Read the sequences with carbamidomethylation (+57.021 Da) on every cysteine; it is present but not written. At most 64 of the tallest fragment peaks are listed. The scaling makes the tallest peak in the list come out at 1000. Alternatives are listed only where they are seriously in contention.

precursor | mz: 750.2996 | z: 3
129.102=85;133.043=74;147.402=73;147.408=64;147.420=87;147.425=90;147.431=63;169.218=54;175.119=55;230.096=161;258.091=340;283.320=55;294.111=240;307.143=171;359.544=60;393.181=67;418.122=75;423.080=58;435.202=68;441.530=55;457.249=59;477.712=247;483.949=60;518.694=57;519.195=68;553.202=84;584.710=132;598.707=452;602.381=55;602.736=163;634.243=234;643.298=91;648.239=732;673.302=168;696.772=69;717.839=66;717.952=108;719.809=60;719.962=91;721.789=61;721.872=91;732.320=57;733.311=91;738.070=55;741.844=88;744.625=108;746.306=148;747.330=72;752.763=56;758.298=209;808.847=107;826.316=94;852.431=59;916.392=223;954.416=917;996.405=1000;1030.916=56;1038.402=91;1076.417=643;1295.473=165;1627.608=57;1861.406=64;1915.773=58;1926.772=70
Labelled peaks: 996.405 y15^2 | 954.416 y7 | 648.239 b10^2 | 1076.417 y16^2 | 598.707 b9^2 | 258.091 b2 | 477.712 y7^2 | 916.392 y14^2 | 758.298 y5 | 307.143 y2 | 1295.473 b10 | 230.096 a2 | 746.306 b12^2 | 744.625 parent-NH3^3 | 717.952 y16^3 | 808.847 y12^2 | 826.316 b13^2 | 129.102 y1-H2O | 418.122 b3 | 133.043 imm C(cam) | 696.772 b11^2 | 519.195 b8^2 iso1 | 435.202 y3 | 518.694 b8^2
Suggested sequence: PCCSQSRCCVPVCYQCK
Confidence in the match: very strong, 99%
Formula: C87H141N29O29S6 | Monoisotopic mass: 2247.8774 Da | Precursor mass error: -0.2 ppm | Share of listed intensity explained: 66% | Stretches of unproven order: S4-Q5, S6-C8, C16-K17

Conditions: Sample details: run type: standard. The fragments were produced by HCD. Source: synthetic peptides.